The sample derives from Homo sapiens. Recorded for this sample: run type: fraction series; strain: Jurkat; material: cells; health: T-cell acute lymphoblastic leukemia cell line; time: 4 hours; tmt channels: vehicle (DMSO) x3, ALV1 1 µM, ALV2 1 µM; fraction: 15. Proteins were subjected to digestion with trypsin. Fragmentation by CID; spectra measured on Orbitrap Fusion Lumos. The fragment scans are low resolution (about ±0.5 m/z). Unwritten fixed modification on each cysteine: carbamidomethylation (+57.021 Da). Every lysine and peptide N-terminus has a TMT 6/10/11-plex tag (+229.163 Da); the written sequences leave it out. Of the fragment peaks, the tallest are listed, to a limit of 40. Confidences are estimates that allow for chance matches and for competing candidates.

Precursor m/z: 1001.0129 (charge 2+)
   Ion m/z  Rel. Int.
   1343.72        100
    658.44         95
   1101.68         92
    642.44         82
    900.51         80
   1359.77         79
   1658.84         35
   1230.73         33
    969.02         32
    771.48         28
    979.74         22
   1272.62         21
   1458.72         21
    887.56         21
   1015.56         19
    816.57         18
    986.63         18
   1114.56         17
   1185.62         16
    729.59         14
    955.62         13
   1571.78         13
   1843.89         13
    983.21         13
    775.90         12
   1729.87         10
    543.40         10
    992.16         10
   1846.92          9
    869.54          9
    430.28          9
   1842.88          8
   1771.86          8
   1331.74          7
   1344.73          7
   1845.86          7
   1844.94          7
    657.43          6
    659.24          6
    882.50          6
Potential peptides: {"LSLDASAVDEEPCLPR": "99%"}
Mods: only the fixed ones | Molecular formula: C82[13C]4H142N21[15N]O30S | Share of listed intensity explained: 85% | Bond coverage: 12 of 15 | Protein: Rho guanine nucleotide exchange factor 18 (ARHGEF18, Q6ZSZ5) | Position in protein: 93-108 | Protein's organism: Homo sapiens | Neutral mass: 2000.011 Da
Marked peaks: 642.44 y5 | 771.48 y6 +E | 900.51 y7 +E | 1015.56 y8 +D | 1114.56 y9 +V | 1185.62 y10 +A | 1272.62 y11 +S | 1343.72 y12 +A | 1458.72 y13 +D | 1571.78 y14 +L | 1658.84 y15 +S | 430.28 b2 +LS | 543.40 b3 +L | 658.44 b4 +D | 729.59 b5 +A | 816.57 b6 +S | 887.56 b7 +A | 986.63 b8 +V | 1101.68 b9 +D | 1230.73 b10 +E | 1359.77 b11 +E | 1729.87 b14 +PCL | 882.50 y7-18 | 869.54 b7-18 | 1331.74 a11 | 992.16 prec-18^2 | 1344.73 y12 M+1